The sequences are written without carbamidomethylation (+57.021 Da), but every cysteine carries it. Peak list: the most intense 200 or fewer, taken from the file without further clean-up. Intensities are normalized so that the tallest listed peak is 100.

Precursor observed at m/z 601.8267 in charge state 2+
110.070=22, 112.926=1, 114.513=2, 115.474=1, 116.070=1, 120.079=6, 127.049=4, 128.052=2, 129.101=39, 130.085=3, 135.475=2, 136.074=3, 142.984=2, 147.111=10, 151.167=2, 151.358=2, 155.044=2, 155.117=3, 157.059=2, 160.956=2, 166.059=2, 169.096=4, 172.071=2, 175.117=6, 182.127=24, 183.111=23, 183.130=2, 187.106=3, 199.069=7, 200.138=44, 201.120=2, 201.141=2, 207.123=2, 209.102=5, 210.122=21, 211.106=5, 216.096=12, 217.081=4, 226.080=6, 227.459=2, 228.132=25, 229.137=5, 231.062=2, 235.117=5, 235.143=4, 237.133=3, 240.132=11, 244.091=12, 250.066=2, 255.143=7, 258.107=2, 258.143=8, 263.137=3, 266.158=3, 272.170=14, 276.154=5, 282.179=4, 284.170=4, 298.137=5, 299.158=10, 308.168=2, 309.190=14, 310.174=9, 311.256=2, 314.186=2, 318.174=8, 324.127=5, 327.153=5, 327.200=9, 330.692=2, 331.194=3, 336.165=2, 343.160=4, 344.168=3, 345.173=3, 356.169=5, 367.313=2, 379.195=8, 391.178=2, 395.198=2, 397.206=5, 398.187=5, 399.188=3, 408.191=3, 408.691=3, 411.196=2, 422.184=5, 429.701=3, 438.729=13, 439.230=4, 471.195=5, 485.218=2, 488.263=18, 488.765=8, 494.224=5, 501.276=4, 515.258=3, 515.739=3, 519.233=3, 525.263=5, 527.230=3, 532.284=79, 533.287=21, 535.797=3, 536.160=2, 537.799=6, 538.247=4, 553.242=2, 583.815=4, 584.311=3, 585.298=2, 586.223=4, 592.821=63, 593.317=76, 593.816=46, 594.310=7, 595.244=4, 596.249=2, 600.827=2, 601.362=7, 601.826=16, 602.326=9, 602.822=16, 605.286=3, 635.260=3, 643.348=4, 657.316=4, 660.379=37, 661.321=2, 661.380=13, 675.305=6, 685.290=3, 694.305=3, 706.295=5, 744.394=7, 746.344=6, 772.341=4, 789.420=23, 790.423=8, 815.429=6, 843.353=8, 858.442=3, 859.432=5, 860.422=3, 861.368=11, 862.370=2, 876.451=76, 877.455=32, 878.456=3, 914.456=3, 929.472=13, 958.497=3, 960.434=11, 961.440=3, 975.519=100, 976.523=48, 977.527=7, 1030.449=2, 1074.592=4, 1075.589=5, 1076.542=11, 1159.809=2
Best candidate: QVVSEKPYPR
Posterior probability: 99%
Calculated mass: 1201.6455 Da; Matched intensity: 64%; Bonds covered: 8 of 9; Precursor neutral mass: 1201.639 Da; Residues whose order the peaks leave open: P7-Y8
Assignments: y_8 at 975.519 | y_4 at 532.284 | parent-NH3^2 at 593.317 | y_7 at 876.451 | parent-H2O^2 at 592.821 | y_8 13C at 976.523 | parent-NH3^2 13C at 593.816 | a_2 at 200.138 | y_5 at 660.379 | y_7 13C at 877.455 | b_2 at 228.132 | y_6 at 789.420 | y_4 13C at 533.287 | b_2-H2O at 210.122 | y_8^2 at 488.263 | parent^2 at 601.826 | b_3-H2O at 309.190 | y_2 at 272.170 | y_5 13C at 661.380 | y_7^2 at 438.729 | int EK-H2O at 240.132 | b_3-NH3 at 310.174 | b_3 at 327.200 | parent^2 13C at 602.326 | y_8^2 13C at 488.765 | int EK at 258.143 | y_6 13C at 790.423 | y_8 13C2 at 977.527 | y_2-NH3 at 255.143 | int SE-H2O at 199.069 | y_1 at 175.117 | y_9^2 at 537.799 | y_7-NH3 at 859.432 | b_4-NH3 at 397.206 | b_5-H2O at 525.263 | b_2-NH3 at 211.106 | b_2 13C at 229.137 | y_9 13C at 1075.589 | y_7^2 13C at 439.230 | y_9 at 1074.592 | int VS-H2O at 169.096 | int SE at 217.081 | y_5-NH3 at 643.348 | y_4-NH3 at 515.258 | imm Y at 136.074 | int VS at 187.106 | y_7 13C2 at 878.456 | b_8-NH3 at 914.456 | int SEK at 345.173 | y_8-NH3 at 958.497 | y_7-H2O at 858.442 | y_5^2 at 330.692 | a_2 13C at 201.141
Another precursor seems to contribute: KFNATVANSPR/2 at m/z 602.82, with y_7 at 744.394 | y_8 at 815.429 | y_9 at 929.472 | y_10 at 1076.542

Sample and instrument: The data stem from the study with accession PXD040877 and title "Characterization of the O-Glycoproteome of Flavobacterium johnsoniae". The biological source of the sample is Flavobacterium johnsoniae UW101. Sample conditions: strain: UW101; material: soluble fraction; extract: SDS-PAGE gel bands, trypsin digest. Digest: trypsin. Instrument = Orbitrap Fusion Lumos.